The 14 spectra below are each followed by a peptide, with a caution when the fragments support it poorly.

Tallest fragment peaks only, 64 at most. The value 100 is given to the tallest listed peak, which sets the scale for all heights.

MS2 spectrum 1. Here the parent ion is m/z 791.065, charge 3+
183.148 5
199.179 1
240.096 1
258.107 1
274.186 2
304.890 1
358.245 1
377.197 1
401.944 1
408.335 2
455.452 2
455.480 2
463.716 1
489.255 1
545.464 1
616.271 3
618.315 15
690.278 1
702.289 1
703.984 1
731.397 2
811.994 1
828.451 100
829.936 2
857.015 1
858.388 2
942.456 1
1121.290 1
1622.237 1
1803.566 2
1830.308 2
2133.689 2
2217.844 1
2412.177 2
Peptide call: NAMEGLLESVEEQIPIGSAEVR, 90%
Share of listed intensity explained: 76%; Bond coverage: 6 of 21; Order not shown by the fragments: N1-L6, L7-E8, S9-I14, G17-E20, V21-R22
Peak labels:
183.148 5 unknown
199.179 1 unknown
240.096 1 int(EQ-18)
258.107 1 int(EQ)
274.186 2 y2
304.890 1 unknown
358.245 1 unknown
377.197 1 unknown
401.944 1 unknown
408.335 2 unknown
455.452 2 unknown
455.480 2 unknown
463.716 1 unknown
489.255 1 unknown
545.464 1 unknown
616.271 3 b6
618.315 15 y6
690.278 1 unknown
702.289 1 unknown
703.984 1 unknown
731.397 2 y7
811.994 1 unknown
828.451 100 y8
829.936 2 unknown
857.015 1 unknown
858.388 2 b8
942.456 1 unknown
1121.290 1 unknown
1622.237 1 unknown
1803.566 2 unknown
1830.308 2 unknown
2133.689 2 unknown
2217.844 1 unknown
2412.177 2 unknown

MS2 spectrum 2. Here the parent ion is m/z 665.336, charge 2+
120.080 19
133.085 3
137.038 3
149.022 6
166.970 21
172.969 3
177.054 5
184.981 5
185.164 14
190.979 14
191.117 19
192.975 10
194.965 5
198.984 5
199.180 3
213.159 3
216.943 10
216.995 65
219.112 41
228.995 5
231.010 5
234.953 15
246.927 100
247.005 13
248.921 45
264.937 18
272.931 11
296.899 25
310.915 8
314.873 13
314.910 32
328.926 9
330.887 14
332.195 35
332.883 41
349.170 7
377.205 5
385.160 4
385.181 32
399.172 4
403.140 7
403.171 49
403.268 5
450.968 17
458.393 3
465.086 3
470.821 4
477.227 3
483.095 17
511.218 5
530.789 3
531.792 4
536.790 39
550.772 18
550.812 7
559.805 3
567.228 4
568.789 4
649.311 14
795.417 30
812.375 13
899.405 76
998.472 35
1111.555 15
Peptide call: FALVSYTAQSDK, 99%
Share of listed intensity explained: 26%; Bond coverage: 7 of 11; Order not shown by the fragments: F1-A2, T7-A8, S10-K12
Peak labels:
120.080 19 Imm-F
133.085 3 unknown
137.038 3 unknown
149.022 6 unknown
166.970 21 unknown
172.969 3 unknown
177.054 5 unknown
184.981 5 unknown
185.164 14 unknown
190.979 14 unknown
191.117 19 a2
192.975 10 unknown
194.965 5 unknown
198.984 5 unknown
199.180 3 unknown
213.159 3 unknown
216.943 10 unknown
216.995 65 unknown
219.112 41 b2
228.995 5 unknown
231.010 5 unknown
234.953 15 unknown
246.927 100 unknown
247.005 13 unknown
248.921 45 unknown
264.937 18 unknown
272.931 11 unknown
296.899 25 unknown
310.915 8 unknown
314.873 13 unknown
314.910 32 unknown
328.926 9 unknown
330.887 14 unknown
332.195 35 b3
332.883 41 unknown
349.170 7 y3
377.205 5 unknown
385.160 4 unknown
385.181 32 unknown
399.172 4 unknown
403.140 7 unknown
403.171 49 unknown
403.268 5 unknown
450.968 17 unknown
458.393 3 unknown
465.086 3 unknown
470.821 4 unknown
477.227 3 y4
483.095 17 unknown
511.218 5 unknown
530.789 3 unknown
531.792 4 unknown
536.790 39 unknown
550.772 18 unknown
550.812 7 unknown
559.805 3 unknown
567.228 4 unknown
568.789 4 unknown
649.311 14 y6
795.417 30 unknown
812.375 13 y7
899.405 76 y8
998.472 35 y9
1111.555 15 y10

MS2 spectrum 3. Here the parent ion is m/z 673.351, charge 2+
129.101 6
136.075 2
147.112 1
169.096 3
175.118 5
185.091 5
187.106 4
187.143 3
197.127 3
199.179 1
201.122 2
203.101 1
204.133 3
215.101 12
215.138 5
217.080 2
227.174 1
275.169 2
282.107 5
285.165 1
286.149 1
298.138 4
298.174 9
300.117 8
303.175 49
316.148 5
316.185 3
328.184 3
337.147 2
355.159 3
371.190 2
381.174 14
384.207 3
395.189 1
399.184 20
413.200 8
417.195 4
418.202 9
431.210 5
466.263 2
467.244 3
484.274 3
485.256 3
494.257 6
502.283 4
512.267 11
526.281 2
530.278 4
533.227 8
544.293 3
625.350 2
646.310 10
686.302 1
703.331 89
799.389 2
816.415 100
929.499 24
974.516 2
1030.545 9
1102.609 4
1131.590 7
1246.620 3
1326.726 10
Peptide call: VDTTILGLDDQR, 99%
Share of listed intensity explained: 80%; Bond coverage: 11 of 11; Order not shown by the fragments: none
Peak labels:
129.101 6 unknown
136.075 2 unknown
147.112 1 unknown
169.096 3 unknown
175.118 5 y1
185.091 5 int(TT-18)
187.106 4 a2
187.143 3 int(TI-28)
197.127 3 int(TI-18)
199.179 1 int(IL-28)
201.122 2 unknown
203.101 1 int(TT)
204.133 3 unknown
215.101 12 b2
215.138 5 int(TI)
217.080 2 int(DT)
227.174 1 int(IL)
275.169 2 unknown
282.107 5 unknown
285.165 1 y2-18
286.149 1 y2-17
298.138 4 b3-18
298.174 9 int(TTI-18)
300.117 8 unknown
303.175 49 y2
316.148 5 b3
316.185 3 int(TTI)
328.184 3 unknown
337.147 2 unknown
355.159 3 unknown
371.190 2 unknown
381.174 14 unknown
384.207 3 unknown
395.189 1 unknown
399.184 20 b4-18
413.200 8 unknown
417.195 4 b4
418.202 9 y3
431.210 5 int(DTTI)
466.263 2 unknown
467.244 3 unknown
484.274 3 unknown
485.256 3 unknown
494.257 6 unknown
502.283 4 a5
512.267 11 b5-18
526.281 2 unknown
530.278 4 b5
533.227 8 y4
544.293 3 unknown
625.350 2 b6-18
646.310 10 y5
686.302 1 y6-17
703.331 89 y6
799.389 2 y7-17
816.415 100 y7
929.499 24 y8
974.516 2 unknown
1030.545 9 y9
1102.609 4 unknown
1131.590 7 y10
1246.620 3 y11
1326.726 10 unknown

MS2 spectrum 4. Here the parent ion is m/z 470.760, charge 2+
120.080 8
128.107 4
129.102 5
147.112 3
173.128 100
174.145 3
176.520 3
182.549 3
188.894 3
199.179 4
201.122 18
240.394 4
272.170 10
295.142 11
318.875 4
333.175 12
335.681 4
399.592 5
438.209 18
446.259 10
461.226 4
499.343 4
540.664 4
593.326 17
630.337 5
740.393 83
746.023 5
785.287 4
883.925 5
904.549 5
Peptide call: TVFFLGEK, 99%
Share of listed intensity explained: 72%; Bond coverage: 5 of 7; Order not shown by the fragments: T1-V2, G6-E7
Peak labels:
120.080 8 Imm-F
128.107 4 unknown
129.102 5 y1-18
147.112 3 y1
173.128 100 a2
174.145 3 unknown
176.520 3 unknown
182.549 3 unknown
188.894 3 unknown
199.179 4 unknown
201.122 18 b2
240.394 4 unknown
272.170 10 unknown
295.142 11 int(FF)
318.875 4 unknown
333.175 12 y3
335.681 4 unknown
399.592 5 unknown
438.209 18 unknown
446.259 10 y4
461.226 4 unknown
499.343 4 unknown
540.664 4 unknown
593.326 17 y5
630.337 5 unknown
740.393 83 y6
746.023 5 unknown
785.287 4 unknown
883.925 5 unknown
904.549 5 unknown

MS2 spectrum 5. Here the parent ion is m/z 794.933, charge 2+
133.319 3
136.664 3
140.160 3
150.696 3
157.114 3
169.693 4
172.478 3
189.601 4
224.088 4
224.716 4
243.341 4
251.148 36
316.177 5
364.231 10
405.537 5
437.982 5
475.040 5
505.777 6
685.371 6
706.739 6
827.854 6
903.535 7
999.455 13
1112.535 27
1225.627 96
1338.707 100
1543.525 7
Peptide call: LHILIDSVTASYEK, 90%
Share of listed intensity explained: 74%; Bond coverage: 4 of 13; Order not shown by the fragments: L1-H2, D6-K14
Peak labels:
133.319 3 unknown
136.664 3 unknown
140.160 3 unknown
150.696 3 unknown
157.114 3 unknown
169.693 4 unknown
172.478 3 unknown
189.601 4 unknown
224.088 4 unknown
224.716 4 unknown
243.341 4 unknown
251.148 36 b2
316.177 5 unknown
364.231 10 b3
405.537 5 unknown
437.982 5 unknown
475.040 5 unknown
505.777 6 unknown
685.371 6 unknown
706.739 6 unknown
827.854 6 unknown
903.535 7 unknown
999.455 13 y9
1112.535 27 y10
1225.627 96 y11
1338.707 100 y12
1543.525 7 unknown

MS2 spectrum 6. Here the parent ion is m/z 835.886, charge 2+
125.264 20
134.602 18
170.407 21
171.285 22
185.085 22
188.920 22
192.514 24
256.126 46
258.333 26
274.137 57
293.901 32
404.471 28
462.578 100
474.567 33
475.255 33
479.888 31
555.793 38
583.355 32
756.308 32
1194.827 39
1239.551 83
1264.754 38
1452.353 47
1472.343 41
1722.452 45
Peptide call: SSVASSGSTTEAMSVNR, 60%; or something else, 40%
Peak labels:
125.264 20 unknown
134.602 18 unknown
170.407 21 unknown
171.285 22 unknown
185.085 22 unknown
188.920 22 unknown
192.514 24 unknown
256.126 46 b3-18
258.333 26 unknown
274.137 57 b3
293.901 32 unknown
404.471 28 unknown
462.578 100 unknown
474.567 33 unknown
475.255 33 y4
479.888 31 unknown
555.793 38 unknown
583.355 32 unknown
756.308 32 unknown
1194.827 39 unknown
1239.551 83 y12
1264.754 38 unknown
1452.353 47 unknown
1472.343 41 unknown
1722.452 45 unknown

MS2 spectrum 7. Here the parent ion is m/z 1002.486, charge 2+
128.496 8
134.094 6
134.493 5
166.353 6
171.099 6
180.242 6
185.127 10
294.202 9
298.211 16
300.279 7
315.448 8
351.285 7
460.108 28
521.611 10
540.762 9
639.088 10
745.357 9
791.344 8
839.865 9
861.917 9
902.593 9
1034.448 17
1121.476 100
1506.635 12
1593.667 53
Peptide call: LALLSDNGVSSSDLNNNDR, 90%
Share of listed intensity explained: 58%; Bond coverage: 7 of 18; Order not shown by the fragments: L1-A2, D6-V9, S11-D13, L14-R19
Peak labels:
128.496 8 unknown
134.094 6 unknown
134.493 5 unknown
166.353 6 unknown
171.099 6 unknown
180.242 6 unknown
185.127 10 b2
294.202 9 unknown
298.211 16 b3
300.279 7 unknown
315.448 8 unknown
351.285 7 unknown
460.108 28 unknown
521.611 10 unknown
540.762 9 unknown
639.088 10 unknown
745.357 9 y6
791.344 8 unknown
839.865 9 unknown
861.917 9 unknown
902.593 9 unknown
1034.448 17 y9
1121.476 100 y10
1506.635 12 y14
1593.667 53 y15

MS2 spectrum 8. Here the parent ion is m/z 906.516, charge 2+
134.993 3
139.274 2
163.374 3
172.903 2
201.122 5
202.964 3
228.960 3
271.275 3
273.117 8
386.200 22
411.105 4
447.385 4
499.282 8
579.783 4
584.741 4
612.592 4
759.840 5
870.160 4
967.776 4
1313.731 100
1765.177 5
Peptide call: ISGQIPSSISNLVELVR, 60%; or something else, 40%
Peak labels:
134.993 3 unknown
139.274 2 unknown
163.374 3 unknown
172.903 2 unknown
201.122 5 b2
202.964 3 unknown
228.960 3 unknown
271.275 3 unknown
273.117 8 int(SGQ)
386.200 22 b4
411.105 4 unknown
447.385 4 unknown
499.282 8 b5
579.783 4 unknown
584.741 4 unknown
612.592 4 unknown
759.840 5 unknown
870.160 4 unknown
967.776 4 unknown
1313.731 100 y12
1765.177 5 unknown

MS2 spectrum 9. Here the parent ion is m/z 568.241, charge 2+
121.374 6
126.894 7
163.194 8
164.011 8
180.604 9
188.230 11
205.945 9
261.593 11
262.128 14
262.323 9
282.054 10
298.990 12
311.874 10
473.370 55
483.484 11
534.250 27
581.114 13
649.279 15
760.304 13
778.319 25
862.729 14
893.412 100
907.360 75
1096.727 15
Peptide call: EVEEDEETR, 99%
Share of listed intensity explained: 32%; Bond coverage: 4 of 8; Order not shown by the fragments: E1-V2, E6-R9
Peak labels:
121.374 6 unknown
126.894 7 unknown
163.194 8 unknown
164.011 8 unknown
180.604 9 unknown
188.230 11 unknown
205.945 9 unknown
261.593 11 unknown
262.128 14 unknown
262.323 9 unknown
282.054 10 unknown
298.990 12 unknown
311.874 10 unknown
473.370 55 unknown
483.484 11 unknown
534.250 27 y4
581.114 13 unknown
649.279 15 y5
760.304 13 y6-18
778.319 25 y6
862.729 14 unknown
893.412 100 unknown
907.360 75 y7
1096.727 15 unknown

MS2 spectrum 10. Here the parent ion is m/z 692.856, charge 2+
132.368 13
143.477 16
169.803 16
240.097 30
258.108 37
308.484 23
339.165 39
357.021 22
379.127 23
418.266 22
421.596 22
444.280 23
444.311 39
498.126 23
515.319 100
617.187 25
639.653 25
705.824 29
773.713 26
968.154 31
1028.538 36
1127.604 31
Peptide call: EQVEQQQPLSAK, 90%
Share of listed intensity explained: 45%; Bond coverage: 4 of 11; Order not shown by the fragments: E1-Q2, E4-Q7, L9-K12
Peak labels:
132.368 13 unknown
143.477 16 unknown
169.803 16 unknown
240.097 30 b2-18
258.108 37 b2
308.484 23 unknown
339.165 39 b3-18
357.021 22 unknown
379.127 23 unknown
418.266 22 y4
421.596 22 unknown
444.280 23 unknown
444.311 39 unknown
498.126 23 unknown
515.319 100 y5
617.187 25 unknown
639.653 25 unknown
705.824 29 unknown
773.713 26 unknown
968.154 31 unknown
1028.538 36 y9
1127.604 31 y10

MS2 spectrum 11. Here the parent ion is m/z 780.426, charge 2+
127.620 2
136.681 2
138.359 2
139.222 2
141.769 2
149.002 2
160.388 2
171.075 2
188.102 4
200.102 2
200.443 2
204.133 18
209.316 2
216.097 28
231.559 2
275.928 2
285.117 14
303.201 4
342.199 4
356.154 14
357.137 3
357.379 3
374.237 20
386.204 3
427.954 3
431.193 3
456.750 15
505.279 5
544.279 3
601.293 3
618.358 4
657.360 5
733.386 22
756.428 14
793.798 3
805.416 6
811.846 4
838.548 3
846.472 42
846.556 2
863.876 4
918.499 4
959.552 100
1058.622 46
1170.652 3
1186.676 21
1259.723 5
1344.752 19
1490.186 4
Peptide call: NTSAQVILDLMAVGK, 99%
Share of listed intensity explained: 78%; Bond coverage: 11 of 14; Order not shown by the fragments: N1-T2, S3-A4, G14-K15
Peak labels:
127.620 2 unknown
136.681 2 unknown
138.359 2 unknown
139.222 2 unknown
141.769 2 unknown
149.002 2 unknown
160.388 2 unknown
171.075 2 unknown
188.102 4 a2
200.102 2 int(AQ)
200.443 2 unknown
204.133 18 y2
209.316 2 unknown
216.097 28 b2
231.559 2 unknown
275.928 2 unknown
285.117 14 b3-18
303.201 4 y3
342.199 4 int(ILD)
356.154 14 b4-18
357.137 3 b4-17
357.379 3 unknown
374.237 20 y4
386.204 3 int(SAQV)
427.954 3 unknown
431.193 3 int(DLMA)
456.750 15 unknown
505.279 5 y5
544.279 3 unknown
601.293 3 b6
618.358 4 y6
657.360 5 unknown
733.386 22 y7
756.428 14 unknown
793.798 3 unknown
805.416 6 unknown
811.846 4 unknown
838.548 3 unknown
846.472 42 y8
846.556 2 unknown
863.876 4 unknown
918.499 4 unknown
959.552 100 y9
1058.622 46 y10
1170.652 3 unknown
1186.676 21 y11
1259.723 5 unknown
1344.752 19 y13
1490.186 4 unknown

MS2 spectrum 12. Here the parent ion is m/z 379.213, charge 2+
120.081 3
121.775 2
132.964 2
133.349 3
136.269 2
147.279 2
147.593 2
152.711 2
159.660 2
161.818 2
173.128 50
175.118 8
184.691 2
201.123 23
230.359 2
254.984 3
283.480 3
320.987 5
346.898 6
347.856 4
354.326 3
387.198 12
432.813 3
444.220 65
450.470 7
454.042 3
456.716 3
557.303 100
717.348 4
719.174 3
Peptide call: SLIGPDR, 95%
Share of listed intensity explained: 78%; Bond coverage: 4 of 6; Order not shown by the fragments: S1-L2, P5-D6
Peak labels:
120.081 3 unknown
121.775 2 unknown
132.964 2 unknown
133.349 3 unknown
136.269 2 unknown
147.279 2 unknown
147.593 2 unknown
152.711 2 unknown
159.660 2 unknown
161.818 2 unknown
173.128 50 a2
175.118 8 y1
184.691 2 unknown
201.123 23 b2
230.359 2 unknown
254.984 3 unknown
283.480 3 unknown
320.987 5 unknown
346.898 6 unknown
347.856 4 unknown
354.326 3 unknown
387.198 12 y3
432.813 3 unknown
444.220 65 y4
450.470 7 unknown
454.042 3 unknown
456.716 3 unknown
557.303 100 y5
717.348 4 unknown
719.174 3 unknown

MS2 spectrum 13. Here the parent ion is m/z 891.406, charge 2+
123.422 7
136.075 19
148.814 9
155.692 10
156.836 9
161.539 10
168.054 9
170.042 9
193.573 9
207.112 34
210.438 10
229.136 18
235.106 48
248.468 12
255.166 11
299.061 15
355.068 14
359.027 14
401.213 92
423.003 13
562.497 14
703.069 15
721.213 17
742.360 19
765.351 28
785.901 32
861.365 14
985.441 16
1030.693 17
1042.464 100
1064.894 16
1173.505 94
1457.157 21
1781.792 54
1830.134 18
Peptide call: AYLNFMGNEFGHPER, 90%
Share of listed intensity explained: 60%; Bond coverage: 6 of 14; Order not shown by the fragments: A1-Y2, L3-F5, N8-E9, F10-H12, P13-R15
Peak labels:
123.422 7 unknown
136.075 19 Imm-Y
148.814 9 unknown
155.692 10 unknown
156.836 9 unknown
161.539 10 unknown
168.054 9 unknown
170.042 9 unknown
193.573 9 unknown
207.112 34 a2
210.438 10 unknown
229.136 18 unknown
235.106 48 b2
248.468 12 unknown
255.166 11 unknown
299.061 15 unknown
355.068 14 unknown
359.027 14 unknown
401.213 92 y3
423.003 13 unknown
562.497 14 unknown
703.069 15 unknown
721.213 17 unknown
742.360 19 y6
765.351 28 y13-18(2+)
785.901 32 unknown
861.365 14 unknown
985.441 16 y8
1030.693 17 unknown
1042.464 100 y9
1064.894 16 unknown
1173.505 94 y10
1457.157 21 unknown
1781.792 54 precursor
1830.134 18 unknown

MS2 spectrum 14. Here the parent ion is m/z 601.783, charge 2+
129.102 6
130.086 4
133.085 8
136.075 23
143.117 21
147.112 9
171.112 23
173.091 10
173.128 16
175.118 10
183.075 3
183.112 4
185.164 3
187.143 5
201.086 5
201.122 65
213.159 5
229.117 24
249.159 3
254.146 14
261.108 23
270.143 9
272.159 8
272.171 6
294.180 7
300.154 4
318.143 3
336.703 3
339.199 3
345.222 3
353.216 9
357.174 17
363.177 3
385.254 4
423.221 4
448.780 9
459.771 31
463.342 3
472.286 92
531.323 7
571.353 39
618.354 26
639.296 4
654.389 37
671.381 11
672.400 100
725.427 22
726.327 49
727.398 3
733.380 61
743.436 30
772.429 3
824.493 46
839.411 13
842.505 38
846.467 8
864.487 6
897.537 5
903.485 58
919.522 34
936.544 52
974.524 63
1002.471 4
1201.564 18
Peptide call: EAYLSSEEFK, 90%
Share of listed intensity explained: 11%; Bond coverage: 7 of 9; Order not shown by the fragments: E1-A2, S6-E7
Peak labels:
129.102 6 y1-18
130.086 4 y1-17
133.085 8 unknown
136.075 23 Imm-Y
143.117 21 unknown
147.112 9 y1
171.112 23 unknown
173.091 10 a2
173.128 16 unknown
175.118 10 unknown
183.075 3 b2-18
183.112 4 unknown
185.164 3 unknown
187.143 5 unknown
201.086 5 b2
201.122 65 unknown
213.159 5 unknown
229.117 24 unknown
249.159 3 unknown
254.146 14 unknown
261.108 23 unknown
270.143 9 unknown
272.159 8 unknown
272.171 6 unknown
294.180 7 y2
300.154 4 unknown
318.143 3 unknown
336.703 3 unknown
339.199 3 unknown
345.222 3 unknown
353.216 9 unknown
357.174 17 unknown
363.177 3 unknown
385.254 4 unknown
423.221 4 y3
448.780 9 unknown
459.771 31 unknown
463.342 3 unknown
472.286 92 unknown
531.323 7 unknown
571.353 39 unknown
618.354 26 unknown
639.296 4 y5
654.389 37 unknown
671.381 11 unknown
672.400 100 unknown
725.427 22 unknown
726.327 49 y6
727.398 3 unknown
733.380 61 unknown
743.436 30 unknown
772.429 3 unknown
824.493 46 unknown
839.411 13 y7
842.505 38 unknown
846.467 8 unknown
864.487 6 unknown
897.537 5 unknown
903.485 58 unknown
919.522 34 unknown
936.544 52 unknown
974.524 63 unknown
1002.471 4 y8
1201.564 18 unknown

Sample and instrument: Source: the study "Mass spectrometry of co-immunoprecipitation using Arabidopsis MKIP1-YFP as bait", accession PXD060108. The biological source of the sample is Arabidopsis thaliana. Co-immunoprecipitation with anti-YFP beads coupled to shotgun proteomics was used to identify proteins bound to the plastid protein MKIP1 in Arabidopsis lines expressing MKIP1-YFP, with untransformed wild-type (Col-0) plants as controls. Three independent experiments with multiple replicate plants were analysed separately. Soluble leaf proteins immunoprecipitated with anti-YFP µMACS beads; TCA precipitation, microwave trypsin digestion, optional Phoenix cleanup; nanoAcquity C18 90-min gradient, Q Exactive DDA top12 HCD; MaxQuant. Digestion enzyme: trypsin. Instrument of acquisition: Q Exactive. Multiply charged fragments may be listed at their singly charged m/z, since the data were charge-deconvoluted.